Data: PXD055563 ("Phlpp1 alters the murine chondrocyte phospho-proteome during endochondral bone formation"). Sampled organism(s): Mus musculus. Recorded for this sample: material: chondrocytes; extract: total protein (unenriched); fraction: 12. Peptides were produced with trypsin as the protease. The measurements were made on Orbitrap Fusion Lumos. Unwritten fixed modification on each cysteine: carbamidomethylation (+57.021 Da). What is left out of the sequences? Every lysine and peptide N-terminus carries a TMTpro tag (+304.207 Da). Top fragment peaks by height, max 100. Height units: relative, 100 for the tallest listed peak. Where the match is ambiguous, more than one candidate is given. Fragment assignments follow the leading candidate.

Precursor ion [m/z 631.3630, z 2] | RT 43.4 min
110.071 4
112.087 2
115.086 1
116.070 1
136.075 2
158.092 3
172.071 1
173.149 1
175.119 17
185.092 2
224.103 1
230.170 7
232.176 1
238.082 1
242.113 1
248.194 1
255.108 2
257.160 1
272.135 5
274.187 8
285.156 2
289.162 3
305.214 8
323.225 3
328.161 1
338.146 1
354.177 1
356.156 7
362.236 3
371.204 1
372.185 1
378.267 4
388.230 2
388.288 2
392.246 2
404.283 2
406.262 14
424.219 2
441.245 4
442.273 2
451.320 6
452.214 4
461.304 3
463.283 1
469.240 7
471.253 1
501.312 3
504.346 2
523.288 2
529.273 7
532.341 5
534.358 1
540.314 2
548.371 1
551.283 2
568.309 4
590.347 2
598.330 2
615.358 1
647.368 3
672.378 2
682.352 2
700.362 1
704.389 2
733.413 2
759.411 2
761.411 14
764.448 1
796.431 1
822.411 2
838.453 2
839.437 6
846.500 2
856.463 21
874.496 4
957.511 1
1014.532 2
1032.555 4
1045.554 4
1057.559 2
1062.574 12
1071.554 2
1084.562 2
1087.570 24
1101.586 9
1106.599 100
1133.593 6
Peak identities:
* 175.12 = y1
* 289.16 = y2
* 388.23 = y3
* 501.31 = y4
* 615.36 = y5
* 672.38 = y6
* 759.41 = y7
* 856.46 = y8
* 406.26 = b1
* 590.35 = b3
* 647.37 = b4
* 761.41 = b5
* 874.50 = b6
* 158.09 = y1-17
* 272.14 = y2-17
* 371.20 = y3-17
* 598.33 = y5-17
* 838.45 = y8-18
* 839.44 = y8-17
* 378.27 = a1
* 733.41 = a5
* 846.50 = a6
* 224.10 = int. PSG-18
* 242.11 = int. PSG
* 285.16 = int. GNL
* 356.16 = int. PSGN
* 372.19 = int. SGNL
* 441.25 = int. NLVN
* 469.24 = int. PSGNL
* 568.31 = int. PSGNLV
* 112.09 = imm(R-17)
* 305.21 = whole tag
Peptide matches:
1) TPSGNLVNR (99%)
Formula: C47[13C]7H93N15[15N]2O17
Calculated monoisotopic mass: 1260.7111 Da
Error: +0.3 ppm
Share of listed intensity explained: 36%
Observed mass: 1260.711 Da
Residues the ladder does not order: none